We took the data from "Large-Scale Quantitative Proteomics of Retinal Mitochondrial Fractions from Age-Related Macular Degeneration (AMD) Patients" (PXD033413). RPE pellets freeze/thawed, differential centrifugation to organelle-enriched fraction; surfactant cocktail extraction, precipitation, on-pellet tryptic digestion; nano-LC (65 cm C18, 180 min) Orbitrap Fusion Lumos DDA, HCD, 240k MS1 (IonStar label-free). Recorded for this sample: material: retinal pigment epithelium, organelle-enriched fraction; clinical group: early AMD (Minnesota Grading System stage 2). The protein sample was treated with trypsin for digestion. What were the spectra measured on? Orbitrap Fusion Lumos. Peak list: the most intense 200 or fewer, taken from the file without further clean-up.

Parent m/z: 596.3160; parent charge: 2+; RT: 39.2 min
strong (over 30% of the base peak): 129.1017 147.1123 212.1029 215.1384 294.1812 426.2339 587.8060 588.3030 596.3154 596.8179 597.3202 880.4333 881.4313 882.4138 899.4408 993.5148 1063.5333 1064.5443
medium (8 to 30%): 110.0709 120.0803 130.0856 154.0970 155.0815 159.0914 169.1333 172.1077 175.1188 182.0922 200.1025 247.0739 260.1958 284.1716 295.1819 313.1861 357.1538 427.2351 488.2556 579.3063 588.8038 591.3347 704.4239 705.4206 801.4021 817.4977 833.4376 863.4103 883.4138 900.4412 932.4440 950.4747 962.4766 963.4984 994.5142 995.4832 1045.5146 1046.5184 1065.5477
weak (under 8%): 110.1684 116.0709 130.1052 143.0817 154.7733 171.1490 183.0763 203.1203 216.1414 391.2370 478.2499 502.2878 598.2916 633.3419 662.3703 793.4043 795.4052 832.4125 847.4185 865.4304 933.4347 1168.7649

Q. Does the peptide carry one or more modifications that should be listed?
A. No, none.

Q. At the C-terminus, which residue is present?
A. Lysine, written K.

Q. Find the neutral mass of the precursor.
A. Computed: 1190.617 Da. Method: (m/z − 1.00728) × 2.

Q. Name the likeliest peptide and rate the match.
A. KTEAELEMLK 0.99

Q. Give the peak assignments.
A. [(129.10, "y1-H2O"), (130.09, "y1-NH3"), (130.11, "y1-H2O M+1"), (147.11, "y1"), (260.20, "y2"), (391.24, "y3"), (587.81, "prec-NH3++"), (588.30, "prec-NH3++ M+1"), (588.80, "prec-NH3++ M+2"), (596.32, "prec++"), (596.82, "prec++ M+1"), (801.40, "b7"), (833.44, "y7"), (932.44, "b8"), (962.48, "y8"), (1045.51, "b9"), (1046.52, "y9-NH3"), (1063.53, "y9"), (1064.54, "y9 M+1"), (1065.55, "y9 M+2")]
Likely also present: QAISMRPDFK, charge 2, m/z 596.81; its peaks: b2 200.10, y2 294.18, b3 313.19, y6 793.40, y7 880.43, b8 899.44, y8 993.51